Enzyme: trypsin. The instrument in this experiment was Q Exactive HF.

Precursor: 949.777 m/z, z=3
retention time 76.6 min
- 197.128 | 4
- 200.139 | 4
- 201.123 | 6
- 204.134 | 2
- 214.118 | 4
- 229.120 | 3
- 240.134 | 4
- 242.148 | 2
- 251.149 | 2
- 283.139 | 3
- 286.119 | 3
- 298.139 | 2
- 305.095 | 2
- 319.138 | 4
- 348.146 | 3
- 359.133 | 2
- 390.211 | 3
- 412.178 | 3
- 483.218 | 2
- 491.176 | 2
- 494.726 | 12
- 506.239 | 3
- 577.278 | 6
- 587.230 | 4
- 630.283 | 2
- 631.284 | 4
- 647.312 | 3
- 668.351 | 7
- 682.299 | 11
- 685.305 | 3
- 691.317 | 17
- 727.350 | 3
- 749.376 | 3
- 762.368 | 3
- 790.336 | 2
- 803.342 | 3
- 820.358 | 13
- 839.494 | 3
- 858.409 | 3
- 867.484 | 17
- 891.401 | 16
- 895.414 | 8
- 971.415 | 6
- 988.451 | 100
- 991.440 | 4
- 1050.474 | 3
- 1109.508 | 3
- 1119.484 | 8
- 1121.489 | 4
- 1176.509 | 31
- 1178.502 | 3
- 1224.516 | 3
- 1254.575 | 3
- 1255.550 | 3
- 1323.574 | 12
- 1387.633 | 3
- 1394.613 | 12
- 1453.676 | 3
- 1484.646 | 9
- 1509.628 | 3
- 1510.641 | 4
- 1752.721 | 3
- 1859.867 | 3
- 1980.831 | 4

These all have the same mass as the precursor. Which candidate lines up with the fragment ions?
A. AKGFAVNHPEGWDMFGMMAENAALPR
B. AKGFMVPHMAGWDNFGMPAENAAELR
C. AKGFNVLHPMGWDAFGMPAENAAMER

The answer is AKGFNVLHPMGWDAFGMPAENAAMER, option C.

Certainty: 99%
Peak identities: 200.14 is b2+; 214.12 is NV internal; 240.13 is b3-NH3+; 251.15 is LH internal; 286.12 is PMG internal; 298.14 is PAE internal; 319.14 is GFN internal; 359.13 is GWD internal; 412.18 is PAEN internal; 483.22 is PAENA internal; 494.73 is y9++; 506.24 is y4+; 577.28 is y5+; 587.23 is PMGWD internal; 691.32 is y6+; 727.35 is b13++; 803.34 is y7-NH3+; 820.36 is y7+; 867.48 is b8+; 891.40 is y8+; 971.42 is y9-NH3+; 988.45 is y9+; 1119.48 is y10+; 1176.51 is y11+; 1323.57 is y12+; 1394.61 is y13+; 1453.68 is b13+; 1509.63 is y14+; 1510.64 is y14+ isotope; 1752.72 is y16+; 1859.87 is b17+; 1980.83 is y18+